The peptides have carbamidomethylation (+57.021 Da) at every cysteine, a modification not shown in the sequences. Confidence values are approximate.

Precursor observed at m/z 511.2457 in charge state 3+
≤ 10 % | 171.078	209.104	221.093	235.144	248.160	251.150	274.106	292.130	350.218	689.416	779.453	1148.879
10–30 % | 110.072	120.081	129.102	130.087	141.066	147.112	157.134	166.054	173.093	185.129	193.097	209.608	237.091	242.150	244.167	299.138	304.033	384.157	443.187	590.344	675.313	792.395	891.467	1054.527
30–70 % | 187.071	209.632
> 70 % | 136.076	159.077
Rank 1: DAAGYYVVHIHATD (confidence 0.90)
Formula: C69H98N18O22
Bonds covered: 5 of 13
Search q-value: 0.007
Protein's organism: Toxoplasma gondii
Observed mass: 1530.715 Da
Peak annotations: 159.077: a2; 136.076: imm Y; 187.071: b2; 792.395: y7; 193.097: int(GY-CO); 443.187: y4; 1054.527: y9; 384.157: int(GYY); 173.093: int(AT); 891.467: y8; 110.072: imm H; 675.313: y6-H2O; 292.130: int(AGY); 251.150: int(HI); 209.104: int(HA); 350.218: int(VHI); 221.093: int(GY)

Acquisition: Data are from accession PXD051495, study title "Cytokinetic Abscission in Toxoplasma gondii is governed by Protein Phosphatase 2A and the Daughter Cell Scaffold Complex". The sample was prepared from Toxoplasma gondii. Digestion of the proteins employed trypsin. Spectra from Q Exactive HF.